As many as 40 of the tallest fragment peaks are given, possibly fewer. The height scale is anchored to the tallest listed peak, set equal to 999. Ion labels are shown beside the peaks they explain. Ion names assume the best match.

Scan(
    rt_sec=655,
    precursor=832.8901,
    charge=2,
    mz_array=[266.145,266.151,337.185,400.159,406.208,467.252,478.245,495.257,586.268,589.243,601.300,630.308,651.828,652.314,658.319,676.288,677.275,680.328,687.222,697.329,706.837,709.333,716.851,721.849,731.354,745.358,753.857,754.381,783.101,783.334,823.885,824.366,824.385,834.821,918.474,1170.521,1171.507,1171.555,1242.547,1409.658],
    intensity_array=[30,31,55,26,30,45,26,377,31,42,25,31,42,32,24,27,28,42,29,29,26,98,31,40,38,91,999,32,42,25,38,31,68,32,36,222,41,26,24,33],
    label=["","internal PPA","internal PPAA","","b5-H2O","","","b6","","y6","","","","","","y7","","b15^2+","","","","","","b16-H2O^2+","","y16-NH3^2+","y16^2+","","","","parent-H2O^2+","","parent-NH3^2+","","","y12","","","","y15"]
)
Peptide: ASPPAAPGPKDSPGETDA - 0.90
Modified residues: none; Monoisotopic mass: 1663.7689 Da; Error: -2.0 ppm; Matched intensity: 70%; Bonds covered: 6 of 17; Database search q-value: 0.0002; Protein match: Glutaminase kidney isoform, mitochondrial (Gls, D3Z7P3); Residues: 102-119; Observed mass: 1663.766 Da; Order taken from the database: A1-S2, P4-A6, P7-D11, P13-E15, T16-A18

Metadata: Biological source: Mus musculus. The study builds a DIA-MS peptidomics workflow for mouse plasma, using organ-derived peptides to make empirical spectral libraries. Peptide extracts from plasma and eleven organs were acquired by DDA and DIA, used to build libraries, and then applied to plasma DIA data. Sample conditions: material: kidney; extract: endogenous peptide extract. The experiment did not involve protease digestion of the sample. The mass spectrometer used for acquisition was timsTOF HT.